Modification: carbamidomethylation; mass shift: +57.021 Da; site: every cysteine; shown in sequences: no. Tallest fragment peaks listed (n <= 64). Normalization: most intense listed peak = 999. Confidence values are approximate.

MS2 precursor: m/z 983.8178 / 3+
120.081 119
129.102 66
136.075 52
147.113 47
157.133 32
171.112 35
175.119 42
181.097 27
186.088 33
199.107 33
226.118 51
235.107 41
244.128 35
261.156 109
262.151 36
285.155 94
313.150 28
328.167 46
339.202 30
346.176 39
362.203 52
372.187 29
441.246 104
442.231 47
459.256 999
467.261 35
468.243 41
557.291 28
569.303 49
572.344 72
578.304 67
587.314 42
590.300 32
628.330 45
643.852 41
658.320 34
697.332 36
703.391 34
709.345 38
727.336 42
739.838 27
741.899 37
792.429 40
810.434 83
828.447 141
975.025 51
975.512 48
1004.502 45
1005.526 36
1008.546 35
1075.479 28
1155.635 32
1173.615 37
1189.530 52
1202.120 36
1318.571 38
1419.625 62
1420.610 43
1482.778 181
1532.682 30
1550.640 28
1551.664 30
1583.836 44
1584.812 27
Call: EADKIASIPTFLMLTENDDSADIPTNK [high, 99%]
Calculated monoisotopic mass: 2948.4325 Da
Precursor mass error: -0.3 ppm
Share of listed intensity explained: 64%
Observed mass: 2948.432 Da
Labelled peaks: 120.081 = F immonium | 129.102 = y1-18 | 147.113 = y1 | 171.112 = internal PT-28 | 181.097 = internal PT-18 | 199.107 = internal PT | 244.128 = y2-17 | 261.156 = y2 | 313.150 = internal PTN | 328.167 = internal PTF-18 | 346.176 = internal PTF | 362.203 = y3 | 441.246 = y4-18 | 442.231 = y4-17 | 459.256 = y4 | 557.291 = b5 | 572.344 = y5 | 578.304 = b11-18^2+ | 587.314 = b11^2+ | 590.300 = internal PTFLM | 628.330 = b6 | 643.852 = b12^2+ | 810.434 = b8-18 | 828.447 = b8 | 1008.546 = b10-18 | 1075.479 = y10 | 1173.615 = b11 | 1189.530 = y11 | 1318.571 = y12 | 1419.625 = y13

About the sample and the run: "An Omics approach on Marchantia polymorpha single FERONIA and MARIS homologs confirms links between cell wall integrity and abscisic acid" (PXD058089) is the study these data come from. The biological source of the sample is Marchantia polymorpha. The sample: run type: fraction series; material: thallus with rhizoids; pooled conditions: Tak-1, Tak-2, Mpfer-1, Mpmri-1; extract: strong cation exchange fractionation; fraction: SCX fraction 7. Proteins were subjected to digestion with trypsin. Mass spectrometer Q Exactive Plus, fragmentation HCD.